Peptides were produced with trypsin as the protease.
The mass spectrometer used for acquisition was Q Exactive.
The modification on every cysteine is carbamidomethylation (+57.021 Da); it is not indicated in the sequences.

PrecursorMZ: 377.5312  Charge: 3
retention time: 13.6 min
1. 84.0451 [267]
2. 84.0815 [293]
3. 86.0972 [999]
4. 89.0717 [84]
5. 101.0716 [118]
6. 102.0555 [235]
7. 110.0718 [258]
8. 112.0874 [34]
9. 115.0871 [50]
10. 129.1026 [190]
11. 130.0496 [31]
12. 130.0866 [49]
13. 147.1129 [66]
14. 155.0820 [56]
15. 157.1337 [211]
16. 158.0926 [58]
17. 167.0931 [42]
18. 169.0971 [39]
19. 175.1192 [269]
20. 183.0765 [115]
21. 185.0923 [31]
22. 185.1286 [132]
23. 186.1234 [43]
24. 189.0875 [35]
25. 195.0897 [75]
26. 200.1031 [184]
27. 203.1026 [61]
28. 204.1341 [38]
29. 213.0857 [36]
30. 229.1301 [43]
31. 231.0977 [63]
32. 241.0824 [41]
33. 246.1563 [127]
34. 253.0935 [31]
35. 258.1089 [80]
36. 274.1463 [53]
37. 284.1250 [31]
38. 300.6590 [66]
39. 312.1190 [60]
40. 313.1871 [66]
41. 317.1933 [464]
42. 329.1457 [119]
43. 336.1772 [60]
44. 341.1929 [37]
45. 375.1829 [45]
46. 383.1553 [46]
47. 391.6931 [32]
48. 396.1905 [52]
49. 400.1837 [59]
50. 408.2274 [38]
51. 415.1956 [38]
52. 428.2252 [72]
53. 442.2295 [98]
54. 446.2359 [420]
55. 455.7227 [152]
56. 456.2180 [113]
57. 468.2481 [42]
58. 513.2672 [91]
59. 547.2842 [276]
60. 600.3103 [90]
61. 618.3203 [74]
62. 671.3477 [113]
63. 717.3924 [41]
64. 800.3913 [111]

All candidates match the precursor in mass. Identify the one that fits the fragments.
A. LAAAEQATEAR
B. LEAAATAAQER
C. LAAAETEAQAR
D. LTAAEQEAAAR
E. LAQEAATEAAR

Option E: LAQEAATEAAR.

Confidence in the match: 0.99
Peak assignments:
86.0972	L/I immonium
317.1933	y3
446.2359	y4
547.2842	y5
175.1192	y1
84.0451	E-H2O immonium
102.0555	E immonium
157.1337	a2
200.1031	int AQ
185.1286	b2
246.1563	y2
329.1457	int AQE
101.0716	Q immonium
671.3477	y7-H2O
800.3913	y8-H2O
442.2295	b4
513.2672	b5
600.3103	y6-H2O
258.1089	int QE
618.3203	y6
428.2252	y4-H2O
300.6590	y6-H2O^2
313.1871	b3
231.0977	int TE
203.1026	int TE-CO
336.1772	y7-H2O^2
400.1837	int AQEA
158.0926	y1-NH3
274.1463	y5^2
229.1301	y2-NH3
213.0857	int TE-H2O
112.0874	R-NH3 immonium